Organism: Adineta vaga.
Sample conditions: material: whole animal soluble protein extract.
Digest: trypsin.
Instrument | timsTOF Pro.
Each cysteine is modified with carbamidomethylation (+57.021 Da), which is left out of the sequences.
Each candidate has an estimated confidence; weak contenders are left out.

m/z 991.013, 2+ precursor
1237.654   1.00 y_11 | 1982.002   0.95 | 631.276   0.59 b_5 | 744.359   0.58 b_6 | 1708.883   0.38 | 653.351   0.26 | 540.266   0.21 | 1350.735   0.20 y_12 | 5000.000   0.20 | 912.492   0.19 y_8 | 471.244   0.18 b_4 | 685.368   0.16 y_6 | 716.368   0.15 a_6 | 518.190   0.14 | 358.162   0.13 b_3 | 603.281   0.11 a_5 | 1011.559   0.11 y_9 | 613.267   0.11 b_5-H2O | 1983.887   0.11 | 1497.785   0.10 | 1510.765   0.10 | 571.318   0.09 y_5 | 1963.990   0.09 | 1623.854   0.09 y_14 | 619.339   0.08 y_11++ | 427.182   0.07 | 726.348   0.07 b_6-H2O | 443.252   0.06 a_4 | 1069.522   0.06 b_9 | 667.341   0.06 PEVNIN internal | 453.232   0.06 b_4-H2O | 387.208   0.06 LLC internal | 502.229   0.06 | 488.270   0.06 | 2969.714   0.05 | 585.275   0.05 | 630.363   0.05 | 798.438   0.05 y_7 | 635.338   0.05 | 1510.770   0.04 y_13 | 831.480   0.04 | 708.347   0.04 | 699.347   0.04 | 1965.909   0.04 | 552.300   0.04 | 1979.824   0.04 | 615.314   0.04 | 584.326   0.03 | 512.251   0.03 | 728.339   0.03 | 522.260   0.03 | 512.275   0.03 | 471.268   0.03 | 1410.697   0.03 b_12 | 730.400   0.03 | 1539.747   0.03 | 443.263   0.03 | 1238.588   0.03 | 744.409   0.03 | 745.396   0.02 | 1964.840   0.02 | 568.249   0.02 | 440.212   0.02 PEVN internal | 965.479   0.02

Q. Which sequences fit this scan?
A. EDLLCIPEVNINPLGER (prob. 0.99)